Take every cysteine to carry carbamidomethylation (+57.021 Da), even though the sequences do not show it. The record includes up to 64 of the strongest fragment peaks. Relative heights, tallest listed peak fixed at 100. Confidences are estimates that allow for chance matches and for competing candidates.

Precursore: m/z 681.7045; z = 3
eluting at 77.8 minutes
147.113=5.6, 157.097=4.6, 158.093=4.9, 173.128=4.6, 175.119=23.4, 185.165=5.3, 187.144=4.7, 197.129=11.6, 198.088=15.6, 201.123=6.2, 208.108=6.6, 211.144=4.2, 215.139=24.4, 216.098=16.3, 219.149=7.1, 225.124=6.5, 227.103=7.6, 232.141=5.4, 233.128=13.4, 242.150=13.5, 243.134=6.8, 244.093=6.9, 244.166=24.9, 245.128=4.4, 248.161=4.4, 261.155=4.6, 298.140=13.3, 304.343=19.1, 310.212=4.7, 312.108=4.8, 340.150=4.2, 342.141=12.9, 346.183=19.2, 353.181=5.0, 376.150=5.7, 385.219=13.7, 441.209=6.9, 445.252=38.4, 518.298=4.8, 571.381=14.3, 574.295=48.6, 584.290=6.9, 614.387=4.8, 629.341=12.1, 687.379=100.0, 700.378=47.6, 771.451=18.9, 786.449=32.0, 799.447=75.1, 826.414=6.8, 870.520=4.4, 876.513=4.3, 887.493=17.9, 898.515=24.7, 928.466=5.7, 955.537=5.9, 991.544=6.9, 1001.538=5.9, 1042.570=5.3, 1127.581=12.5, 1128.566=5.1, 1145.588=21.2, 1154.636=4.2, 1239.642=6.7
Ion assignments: 175.119 (y(1) +R) | 232.141 (y(2) +G) | 346.183 (y(3) +N) | 445.252 (y(4) +V) | 574.295 (y(5) +E) | 687.379 (y(6) +L) | 786.449 (y(7) +V) | 887.493 (y(8) +T) | 1001.538 (y(9) +N) | 1145.588 (y(11) +GS) | 385.219 (b(3) +DRI) | 629.341 (b(5) +PF) | 700.378 (b(6) +A) | 799.447 (b(7) +V) | 898.515 (b(8) +V) | 955.537 (b(9) +G) | 1042.570 (b(10) +S) | 158.093 (y(1)-NH3) | 1127.581 (y(11)-H2O) | 1128.566 (y(11)-NH3) | 233.128 (b(4)-NH3(2+)) | 1239.642 (b(12)-H2O) | 771.451 (a(7)) | 870.520 (a(8)) | 157.097 (VG internal) | 173.128 (TV-CO internal) | 198.088 (NT-H2O internal) | 201.123 (TV internal) | 211.144 (IP internal) | 215.139 (LE-CO internal) | 216.098 (NT internal) | 225.124 (LE-H2O internal) | 243.134 (LE internal) | 245.128 (PF internal)
Match: DRIPFAVVGSNTVLEVNGR
Match probability: 99%
Modifications: none; Elemental formula: C89H147N27O28; Precursor mass error: +0.4 ppm; Backbone bonds with an ion: 15 of 18; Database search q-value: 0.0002

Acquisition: Proteins were digested with trypsin. Data were collected on Q Exactive.